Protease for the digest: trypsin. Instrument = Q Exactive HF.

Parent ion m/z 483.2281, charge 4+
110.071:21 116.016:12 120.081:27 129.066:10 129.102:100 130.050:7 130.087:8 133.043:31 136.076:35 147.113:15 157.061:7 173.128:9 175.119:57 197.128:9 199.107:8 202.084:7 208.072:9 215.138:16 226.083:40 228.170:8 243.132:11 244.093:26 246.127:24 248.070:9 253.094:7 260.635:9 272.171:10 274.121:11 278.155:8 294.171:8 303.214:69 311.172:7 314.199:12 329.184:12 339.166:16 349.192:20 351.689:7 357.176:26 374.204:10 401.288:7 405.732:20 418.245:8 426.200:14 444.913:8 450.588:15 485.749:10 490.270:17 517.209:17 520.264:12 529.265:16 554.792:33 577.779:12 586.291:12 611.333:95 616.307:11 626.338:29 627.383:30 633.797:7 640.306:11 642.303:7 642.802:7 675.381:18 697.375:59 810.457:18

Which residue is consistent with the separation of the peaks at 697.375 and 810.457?
Subtraction gives 113.082, which matches the residue mass of leucine or isoleucine (L/I) (113.084).

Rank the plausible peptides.
1) [+42.0106]-NSLC[+57.0215]IENSC[+57.0215]IAAHDKR (90%)

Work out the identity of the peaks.
175.119 [y1]; 303.214 [y2]; 418.245 [y3]; 278.155 [y4^2]; 626.338 [y5]; 697.375 [y6]; 349.192 [y6^2]; 810.457 [y7]; 405.732 [y7^2]; 485.749 [y8^2]; 529.265 [y9^2]; 586.291 [y10^2]; 157.061 [b1]; 244.093 [b2]; 357.176 [b3]; 517.209 [b4]; 520.264 [y9-H2O^2]; 577.779 [y10-NH3^2]; 226.083 [b2-H2O]; 339.166 [b3-H2O]; 129.066 [a1]; 329.184 [a3]; 202.084 [int. NS]; 215.138 [int. IE-CO]; 243.132 [int. IE]; 246.127 [int. LC[+57.0215]-CO]; 248.070 [int. SC[+57.0215]]; 253.094 [int. HD]; 274.121 [int. LC[+57.0215]]; 110.071 [immonium H]; 133.043 [immonium C(cam)]

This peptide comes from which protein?
Transforming growth factor-beta-induced protein ig-h3 (TGFBI, Q15582), residues 470 to 485.

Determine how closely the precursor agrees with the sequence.
Calculated m/z 483.2281 implies an error of 0.0 ppm.

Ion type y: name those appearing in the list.
y1, y2, y3, y4, y5, y6, y7, y8, y9 and y10.

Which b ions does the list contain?
b1, b2, b3 and b4.